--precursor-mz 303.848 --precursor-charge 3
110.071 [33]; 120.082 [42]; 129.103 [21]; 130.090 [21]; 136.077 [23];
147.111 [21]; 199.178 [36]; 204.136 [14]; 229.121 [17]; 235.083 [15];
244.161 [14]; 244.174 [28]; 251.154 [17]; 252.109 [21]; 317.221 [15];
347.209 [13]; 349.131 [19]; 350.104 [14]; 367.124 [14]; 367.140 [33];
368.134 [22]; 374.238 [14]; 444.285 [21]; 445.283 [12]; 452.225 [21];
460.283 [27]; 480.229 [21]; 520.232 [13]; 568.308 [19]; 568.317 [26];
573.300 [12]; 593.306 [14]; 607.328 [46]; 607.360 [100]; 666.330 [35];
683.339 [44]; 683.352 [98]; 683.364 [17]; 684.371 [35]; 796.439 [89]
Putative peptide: LLDNHLGK
Reliability: very high
Mods: none
Bond coverage: 6 of 7
Taxon: Strongyloides stercoralis
Measured neutral mass: 908.522 Da
Marked peaks: {"y6": 683.352, "y7": 796.439, "a2": 199.178, "y6-NH3": 666.330, "int. DNH": 367.140, "imm H": 110.071, "y5": 568.317, "y1": 147.111, "y1-H2O": 129.103, "y3": 317.221, "y2": 204.136, "b5": 593.306}

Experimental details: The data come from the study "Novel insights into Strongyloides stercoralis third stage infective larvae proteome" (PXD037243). The sample under study is from Strongyloides stercoralis. Cleaved with trypsin. Note that the instrument was TripleTOF 5600.